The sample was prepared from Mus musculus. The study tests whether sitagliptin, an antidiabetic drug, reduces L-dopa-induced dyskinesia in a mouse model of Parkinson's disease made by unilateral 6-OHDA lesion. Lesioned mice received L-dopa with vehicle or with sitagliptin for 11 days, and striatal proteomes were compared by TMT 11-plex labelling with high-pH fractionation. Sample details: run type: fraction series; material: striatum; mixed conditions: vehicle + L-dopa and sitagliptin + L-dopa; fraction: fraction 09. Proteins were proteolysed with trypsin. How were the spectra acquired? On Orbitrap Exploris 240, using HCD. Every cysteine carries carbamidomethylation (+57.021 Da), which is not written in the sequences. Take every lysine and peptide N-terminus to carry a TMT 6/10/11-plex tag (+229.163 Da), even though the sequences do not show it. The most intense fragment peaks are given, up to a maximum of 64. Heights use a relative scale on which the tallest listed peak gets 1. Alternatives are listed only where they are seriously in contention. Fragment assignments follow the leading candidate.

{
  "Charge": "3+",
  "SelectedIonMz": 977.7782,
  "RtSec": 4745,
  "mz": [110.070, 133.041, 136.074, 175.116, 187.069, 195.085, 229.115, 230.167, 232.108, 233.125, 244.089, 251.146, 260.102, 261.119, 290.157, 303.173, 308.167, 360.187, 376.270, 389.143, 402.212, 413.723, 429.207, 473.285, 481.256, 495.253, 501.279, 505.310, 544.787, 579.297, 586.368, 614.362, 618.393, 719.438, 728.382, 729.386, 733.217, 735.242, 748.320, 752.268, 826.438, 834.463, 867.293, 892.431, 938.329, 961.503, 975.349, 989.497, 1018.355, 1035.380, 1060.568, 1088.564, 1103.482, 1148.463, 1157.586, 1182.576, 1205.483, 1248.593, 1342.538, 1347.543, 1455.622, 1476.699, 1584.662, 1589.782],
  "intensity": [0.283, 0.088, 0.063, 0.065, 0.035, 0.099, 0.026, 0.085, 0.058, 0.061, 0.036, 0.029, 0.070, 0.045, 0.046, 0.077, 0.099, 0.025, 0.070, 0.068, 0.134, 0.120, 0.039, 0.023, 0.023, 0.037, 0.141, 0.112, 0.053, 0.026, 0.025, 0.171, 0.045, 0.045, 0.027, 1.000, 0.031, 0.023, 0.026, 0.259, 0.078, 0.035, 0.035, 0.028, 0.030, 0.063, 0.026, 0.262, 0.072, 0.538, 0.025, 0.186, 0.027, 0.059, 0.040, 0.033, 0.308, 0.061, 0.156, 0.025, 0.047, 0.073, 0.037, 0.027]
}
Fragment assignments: y1 +R = 175.116; y2 +Q = 303.173; y5 +CCE = 752.268; y6 +D = 867.293; y7 +A = 938.329; y8 +P = 1035.380; y9 +I = 1148.463; y10 +G = 1205.483; y11 +H = 1342.538; y12 +I = 1455.622; y13 +E = 1584.662; b2 +GD = 402.212; b3 +V = 501.279; b4 +I = 614.362; b5 +D = 729.386; b6 +P = 826.438; b7 +Y = 989.497; b8 +V = 1088.564; b9 +C = 1248.593; b11 +VE = 1476.699; b12 +I = 1589.782; b14(2+) +HG = 892.431; y5-NH3 = 735.242; y8-NH3 = 1018.355; a3 = 473.285; a4 = 586.368; a7 = 961.503; a8 = 1060.568; internal AD = 187.069; internal HG = 195.085; internal ID = 229.115; internal VC-CO = 232.108; internal PY-CO = 233.125; internal IH = 251.146; internal VC = 260.102; internal PY = 261.119; internal IHG = 308.167; internal PYV = 360.187; internal CVE = 389.143; internal PADCCE = 733.217; internal PYVCVE = 748.320; Imm-H = 110.070; Imm-C(cam) = 133.041; Imm-Y = 136.074; tag ion = 230.167
Best candidate: GDVIDPYVCVEIHGIPADCCEQR (prob. 99%)
PTMs: only the fixed ones; Elemental formula: C121[13C]4H196N33[15N]O41S3; Calculated monoisotopic mass: 2930.3564 Da; Share of listed intensity explained: 86%; Backbone bonds with an ion: 19 of 22; Species: Mus musculus; Stretches of unproven order: G1-D2, C19-E21